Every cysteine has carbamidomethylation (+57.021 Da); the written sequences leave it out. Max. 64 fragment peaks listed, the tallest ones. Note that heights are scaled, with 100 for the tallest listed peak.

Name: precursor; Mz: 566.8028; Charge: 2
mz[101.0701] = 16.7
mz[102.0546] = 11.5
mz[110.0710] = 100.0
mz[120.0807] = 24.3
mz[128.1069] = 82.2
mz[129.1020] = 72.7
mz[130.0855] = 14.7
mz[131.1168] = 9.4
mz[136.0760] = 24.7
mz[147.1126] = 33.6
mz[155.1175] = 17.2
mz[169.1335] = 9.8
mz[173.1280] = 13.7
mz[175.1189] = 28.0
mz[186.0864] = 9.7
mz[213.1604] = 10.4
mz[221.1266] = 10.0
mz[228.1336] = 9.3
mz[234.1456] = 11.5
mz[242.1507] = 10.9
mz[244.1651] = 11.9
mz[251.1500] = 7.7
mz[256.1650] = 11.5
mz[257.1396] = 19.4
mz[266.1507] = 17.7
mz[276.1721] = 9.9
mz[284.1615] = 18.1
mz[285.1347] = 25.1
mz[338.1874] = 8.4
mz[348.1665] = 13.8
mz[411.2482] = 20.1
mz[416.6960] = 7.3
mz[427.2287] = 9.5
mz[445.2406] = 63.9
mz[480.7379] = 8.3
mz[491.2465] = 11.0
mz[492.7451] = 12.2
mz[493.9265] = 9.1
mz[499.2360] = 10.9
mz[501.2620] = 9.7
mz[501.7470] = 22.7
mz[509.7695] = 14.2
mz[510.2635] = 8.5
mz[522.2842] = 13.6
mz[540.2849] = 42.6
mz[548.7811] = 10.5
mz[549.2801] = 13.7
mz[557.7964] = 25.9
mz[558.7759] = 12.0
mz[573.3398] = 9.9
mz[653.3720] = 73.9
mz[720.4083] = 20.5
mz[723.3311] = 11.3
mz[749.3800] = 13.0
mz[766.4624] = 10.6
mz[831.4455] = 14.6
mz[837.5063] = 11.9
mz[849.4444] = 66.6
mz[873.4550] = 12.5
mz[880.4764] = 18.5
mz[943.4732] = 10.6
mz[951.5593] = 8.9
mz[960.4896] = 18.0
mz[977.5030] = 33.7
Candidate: (+42.01)-IQEFKPSNK [very strong, 99%]
Mass error: -1.2 ppm; Share of listed intensity explained: 43%; Neutral mass: 1131.591 Da; Order taken from the database: P6-N8
Ion assignments: {"y1": 147.11, "y4": 445.24, "y5": 573.34, "y6": 720.41, "y7": 849.44, "y8": 977.50, "b2": 284.16, "y1-H2O": 129.10, "y1-NH3": 130.09, "y4-H2O": 427.23, "y7-H2O": 831.45, "y8-NH3": 960.49, "y8-NH3++": 480.74, "b2-H2O": 266.15, "a1": 128.11, "a2": 256.17, "precursor-H2O++": 557.80, "Imm-Q": 101.07, "Imm-E": 102.05, "Imm-F": 120.08}

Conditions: Sample source (organism): Homo sapiens. Digest: trypsin. Ion dissociation was performed by HCD.